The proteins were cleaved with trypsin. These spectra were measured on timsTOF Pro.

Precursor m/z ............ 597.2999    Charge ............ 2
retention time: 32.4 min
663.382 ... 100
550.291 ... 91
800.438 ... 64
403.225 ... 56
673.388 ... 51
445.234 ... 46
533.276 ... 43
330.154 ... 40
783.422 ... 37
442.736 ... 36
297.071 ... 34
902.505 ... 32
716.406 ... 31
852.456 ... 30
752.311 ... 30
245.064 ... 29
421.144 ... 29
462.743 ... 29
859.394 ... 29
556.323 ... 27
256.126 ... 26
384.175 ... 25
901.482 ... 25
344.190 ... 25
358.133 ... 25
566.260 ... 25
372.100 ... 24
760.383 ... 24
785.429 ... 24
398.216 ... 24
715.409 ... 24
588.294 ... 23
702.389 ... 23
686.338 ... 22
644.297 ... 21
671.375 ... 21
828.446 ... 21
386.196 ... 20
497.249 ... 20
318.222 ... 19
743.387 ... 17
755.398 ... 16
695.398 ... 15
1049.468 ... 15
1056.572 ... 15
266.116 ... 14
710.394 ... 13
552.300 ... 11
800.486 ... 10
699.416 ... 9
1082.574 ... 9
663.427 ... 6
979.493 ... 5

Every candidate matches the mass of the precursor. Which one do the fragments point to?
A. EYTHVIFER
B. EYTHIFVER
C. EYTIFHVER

B, EYTHIFVER.

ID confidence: 0.98
Peak annotations: y5 = 663.382; y4 = 550.291; y6 = 800.438; y3 = 403.225; y4-NH3 = 533.276; y6-NH3 = 783.422; y7-NH3^2 = 442.736; y7 = 901.482; HIF internal = 398.216; parent-H2O^2 = 588.294; b5 = 644.297; y3-NH3 = 386.196; b4^2 = 266.116